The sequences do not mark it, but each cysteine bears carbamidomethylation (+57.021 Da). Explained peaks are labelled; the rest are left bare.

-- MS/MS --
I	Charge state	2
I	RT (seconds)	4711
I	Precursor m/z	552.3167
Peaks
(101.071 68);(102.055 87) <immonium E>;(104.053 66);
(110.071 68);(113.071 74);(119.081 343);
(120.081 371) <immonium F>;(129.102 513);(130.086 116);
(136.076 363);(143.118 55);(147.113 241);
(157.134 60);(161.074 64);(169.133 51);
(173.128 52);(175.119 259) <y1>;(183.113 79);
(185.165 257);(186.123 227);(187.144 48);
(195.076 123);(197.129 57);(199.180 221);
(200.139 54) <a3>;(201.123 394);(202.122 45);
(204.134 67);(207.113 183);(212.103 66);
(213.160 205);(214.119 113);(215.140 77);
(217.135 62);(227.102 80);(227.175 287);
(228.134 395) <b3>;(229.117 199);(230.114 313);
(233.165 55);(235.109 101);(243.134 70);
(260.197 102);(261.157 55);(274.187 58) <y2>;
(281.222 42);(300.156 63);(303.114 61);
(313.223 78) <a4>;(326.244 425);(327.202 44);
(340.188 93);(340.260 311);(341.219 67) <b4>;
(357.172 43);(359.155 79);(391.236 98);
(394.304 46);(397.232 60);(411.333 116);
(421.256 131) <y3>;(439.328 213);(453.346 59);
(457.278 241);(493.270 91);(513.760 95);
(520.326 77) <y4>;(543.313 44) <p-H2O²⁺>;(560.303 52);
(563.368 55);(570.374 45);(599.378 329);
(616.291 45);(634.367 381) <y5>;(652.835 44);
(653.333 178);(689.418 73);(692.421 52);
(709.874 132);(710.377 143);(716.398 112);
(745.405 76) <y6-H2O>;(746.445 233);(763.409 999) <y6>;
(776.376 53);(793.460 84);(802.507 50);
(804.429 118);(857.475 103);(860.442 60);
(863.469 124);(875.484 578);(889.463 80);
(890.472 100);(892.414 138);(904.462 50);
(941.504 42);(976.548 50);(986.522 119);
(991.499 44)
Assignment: GGLIENVFVR
How sure: secure
Chemical formula: C50H82N14O14; Monoisotopic mass: 1102.6135 Da; Explained intensity: 22%; Precursor neutral mass: 1102.619 Da

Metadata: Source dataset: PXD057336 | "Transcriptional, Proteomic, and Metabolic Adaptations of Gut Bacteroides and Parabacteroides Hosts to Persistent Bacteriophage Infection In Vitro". Peptides were produced with trypsin as the protease. Measured on Orbitrap Exploris 480 (HCD).